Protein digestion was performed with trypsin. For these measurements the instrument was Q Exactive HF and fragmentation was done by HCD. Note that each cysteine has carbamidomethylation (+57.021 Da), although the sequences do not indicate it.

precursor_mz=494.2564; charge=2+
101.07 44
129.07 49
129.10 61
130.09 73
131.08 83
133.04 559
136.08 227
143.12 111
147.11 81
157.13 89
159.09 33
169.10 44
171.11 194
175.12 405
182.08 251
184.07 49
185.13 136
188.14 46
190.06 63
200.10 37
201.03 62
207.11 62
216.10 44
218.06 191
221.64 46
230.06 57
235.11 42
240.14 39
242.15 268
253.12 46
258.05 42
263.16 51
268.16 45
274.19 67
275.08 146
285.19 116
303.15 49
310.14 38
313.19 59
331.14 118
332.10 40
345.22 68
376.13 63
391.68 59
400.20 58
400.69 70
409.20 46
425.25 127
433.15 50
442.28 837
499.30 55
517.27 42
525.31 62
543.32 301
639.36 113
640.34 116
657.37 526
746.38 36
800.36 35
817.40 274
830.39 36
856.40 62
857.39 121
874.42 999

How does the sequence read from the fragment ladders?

The precursor at m/z 494.2564 with charge 2+ has a neutral mass of 986.498 Da.

Reading the y ions from the C-terminus, with water plus a proton (19.018) as the start:
y1 175.12: +156.10 = R
y2 274.19: +99.07 = V
y3 345.22: +71.03 = A
y4 442.28: +97.06 = P
y5 543.32: +101.04 = T
y6 657.37: +114.05 = N
y7 817.40: +160.03 = C(+57.02)
y8 874.42: +57.02 = G
Subtracting the last y ion from MH+: 113.09 = L/I

In the b series, reading runs from the N-terminus and begins at a proton (1.007):
b2 171.11: +170.10 = a mass that would fit A + V, or G + L/I
b3 331.14: +160.03 = C(+57.02)

Match: IGCNTPAVR, calculated mass 986.497 Da. Caveat: nothing in these steps tells L from I.

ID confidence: 99%
Peak assignments: 874.42: y8 | 442.28: y4 | 133.04: Imm-C(cam) | 657.37: y6 | 175.12: y1 | 543.32: y5 | 817.40: y7 | 171.11: b2 | 218.06: int. GC | 275.08: int. CN | 425.25: y4-NH3 | 857.39: y8-NH3 | 331.14: b3 | 640.34: y6-NH3 | 639.36: y6-H2O | 143.12: a2 | 400.69: y7-NH3++ | 345.22: y3 | 274.19: y2 | 190.06: int. GC-CO | 376.13: int. CNT | 525.31: y5-H2O | 856.40: y8-H2O | 400.20: y7-H2O++ | 263.16: y5-H2O++ | 433.15: int. GCNT | 303.15: a3 | 221.64: y4++ | 409.20: y7++ | 268.16: int. PAV | 216.10: int. NT | 169.10: int. PA | 332.10: int. GCN